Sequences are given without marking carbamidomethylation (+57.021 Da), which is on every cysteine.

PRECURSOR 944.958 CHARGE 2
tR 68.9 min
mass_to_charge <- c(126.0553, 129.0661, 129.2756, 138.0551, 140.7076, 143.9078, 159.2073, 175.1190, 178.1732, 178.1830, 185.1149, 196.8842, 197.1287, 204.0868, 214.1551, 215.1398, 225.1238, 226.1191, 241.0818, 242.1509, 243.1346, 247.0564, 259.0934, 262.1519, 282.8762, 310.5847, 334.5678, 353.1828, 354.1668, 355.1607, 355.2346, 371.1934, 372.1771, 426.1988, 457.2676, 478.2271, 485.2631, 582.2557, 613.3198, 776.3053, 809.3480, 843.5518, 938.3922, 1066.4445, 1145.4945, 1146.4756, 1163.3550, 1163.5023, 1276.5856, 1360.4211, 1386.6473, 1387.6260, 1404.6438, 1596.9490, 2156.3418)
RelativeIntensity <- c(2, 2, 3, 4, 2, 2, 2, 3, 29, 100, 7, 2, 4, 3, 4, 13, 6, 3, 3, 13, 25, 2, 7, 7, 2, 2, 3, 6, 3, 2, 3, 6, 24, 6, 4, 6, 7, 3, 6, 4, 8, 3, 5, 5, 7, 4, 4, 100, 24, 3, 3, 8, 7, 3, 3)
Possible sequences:
1. LEELQLPQEAMESESR [0.99]
Mods: none; Elemental formula: C78H129N21O31S; Theoretical neutral mass: 1887.8884 Da; Cleavages seen: 11 of 15; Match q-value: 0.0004; Neutral mass: 1887.901 Da; Order not fixed by the main ion series: L1-E2, A10-E12, S13-E14
Marked peaks: {"y1+": 175.1190, "y2+": 262.1519, "y4+": 478.2271, "y7+": 809.3480, "y8+": 938.3922, "y9+": 1066.4445, "y10+": 1163.5023, "y10++": 582.2557, "y11+": 1276.5856, "y12+": 1404.6438, "b2+": 243.1346, "b3+": 372.1771, "b4+": 485.2631, "b5+": 613.3198, "y10-H2O+": 1145.4945, "y10-NH3+": 1146.4756, "y12-H2O+": 1386.6473, "y12-NH3+": 1387.6260, "b2-H2O+": 225.1238, "b3-H2O+": 354.1668, "a2+": 215.1398, "a4+": 457.2676, "LQ-CO internal": 214.1551, "PQ internal": 226.1191, "EE-H2O internal": 241.0818, "LQ internal": 242.1509, "EE internal": 259.0934, "ELQ-H2O internal": 353.1828, "PQE internal": 355.1607, "LQL internal": 355.2346, "ELQ internal": 371.1934, "PQEA internal": 426.1988}

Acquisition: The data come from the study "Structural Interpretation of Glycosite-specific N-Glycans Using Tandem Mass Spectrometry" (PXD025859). Enzyme used for proteolysis: trypsin. Fragmentation was carried out by HCD, with Orbitrap Fusion Lumos as the instrument.